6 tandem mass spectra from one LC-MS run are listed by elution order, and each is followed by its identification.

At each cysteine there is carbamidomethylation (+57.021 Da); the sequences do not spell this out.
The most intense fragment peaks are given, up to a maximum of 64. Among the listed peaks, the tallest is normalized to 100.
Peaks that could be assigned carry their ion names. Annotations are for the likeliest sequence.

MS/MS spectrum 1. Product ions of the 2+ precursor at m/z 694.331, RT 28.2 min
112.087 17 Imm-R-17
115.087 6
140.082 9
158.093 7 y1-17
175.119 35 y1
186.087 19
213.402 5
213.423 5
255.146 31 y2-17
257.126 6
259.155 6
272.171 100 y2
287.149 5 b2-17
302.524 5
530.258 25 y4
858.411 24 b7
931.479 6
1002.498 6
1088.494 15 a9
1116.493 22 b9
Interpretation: RFNPEVDEEPR
Chance of being right: 0.90
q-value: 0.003

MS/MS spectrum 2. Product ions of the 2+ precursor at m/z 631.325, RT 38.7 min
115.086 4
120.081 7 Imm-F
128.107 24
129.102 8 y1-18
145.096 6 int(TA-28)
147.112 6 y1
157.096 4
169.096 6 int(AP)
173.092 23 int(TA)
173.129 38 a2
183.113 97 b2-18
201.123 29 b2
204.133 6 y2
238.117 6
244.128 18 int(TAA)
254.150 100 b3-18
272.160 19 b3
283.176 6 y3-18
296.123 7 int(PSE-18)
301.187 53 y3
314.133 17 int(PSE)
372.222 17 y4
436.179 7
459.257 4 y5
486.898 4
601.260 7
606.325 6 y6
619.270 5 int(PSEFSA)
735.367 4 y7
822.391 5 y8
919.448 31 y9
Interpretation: VTAAPSEFSAPGK
Chance of being right: 0.99
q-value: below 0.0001

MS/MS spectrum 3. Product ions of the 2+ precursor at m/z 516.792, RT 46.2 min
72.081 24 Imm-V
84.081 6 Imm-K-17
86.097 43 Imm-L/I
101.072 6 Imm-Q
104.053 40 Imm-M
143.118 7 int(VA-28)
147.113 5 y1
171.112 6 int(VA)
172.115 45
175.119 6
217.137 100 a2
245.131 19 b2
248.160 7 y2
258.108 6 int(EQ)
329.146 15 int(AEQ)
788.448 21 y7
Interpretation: MIVAEQLTK
Chance of being right: 0.90
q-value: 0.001

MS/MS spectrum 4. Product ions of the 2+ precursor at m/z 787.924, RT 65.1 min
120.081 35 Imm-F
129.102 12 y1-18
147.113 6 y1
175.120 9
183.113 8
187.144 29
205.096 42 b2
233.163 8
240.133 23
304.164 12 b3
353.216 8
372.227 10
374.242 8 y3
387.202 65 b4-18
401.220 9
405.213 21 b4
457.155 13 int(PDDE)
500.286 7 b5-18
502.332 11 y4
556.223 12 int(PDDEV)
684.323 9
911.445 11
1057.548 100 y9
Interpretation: FGVTIPDDEVKNLK
Chance of being right: 0.99
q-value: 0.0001

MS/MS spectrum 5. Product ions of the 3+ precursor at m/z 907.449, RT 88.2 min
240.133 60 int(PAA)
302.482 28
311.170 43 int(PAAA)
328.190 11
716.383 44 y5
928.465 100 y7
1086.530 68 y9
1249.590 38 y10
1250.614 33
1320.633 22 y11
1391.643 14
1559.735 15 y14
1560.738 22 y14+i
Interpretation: LAGNSDVLYLDPAAAYSAPDYQIHR
Chance of being right: 0.90
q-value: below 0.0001

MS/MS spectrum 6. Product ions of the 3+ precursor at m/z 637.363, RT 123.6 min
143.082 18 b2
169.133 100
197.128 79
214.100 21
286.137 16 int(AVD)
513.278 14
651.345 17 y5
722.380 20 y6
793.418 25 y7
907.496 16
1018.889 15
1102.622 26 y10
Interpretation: AAVDVGVPVPVLAASLFER
Chance of being right: 0.90
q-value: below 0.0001

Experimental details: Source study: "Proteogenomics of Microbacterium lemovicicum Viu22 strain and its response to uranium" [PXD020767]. Sample: Microbacterium sp. LEw-1055. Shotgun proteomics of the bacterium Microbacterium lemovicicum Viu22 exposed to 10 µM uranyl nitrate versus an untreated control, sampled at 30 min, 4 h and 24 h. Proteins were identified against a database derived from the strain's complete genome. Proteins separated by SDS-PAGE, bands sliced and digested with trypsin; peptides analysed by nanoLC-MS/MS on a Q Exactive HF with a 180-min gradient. Recorded for this sample: strain: Viu22. The digestion used trypsin. MS instrument: Q Exactive HF.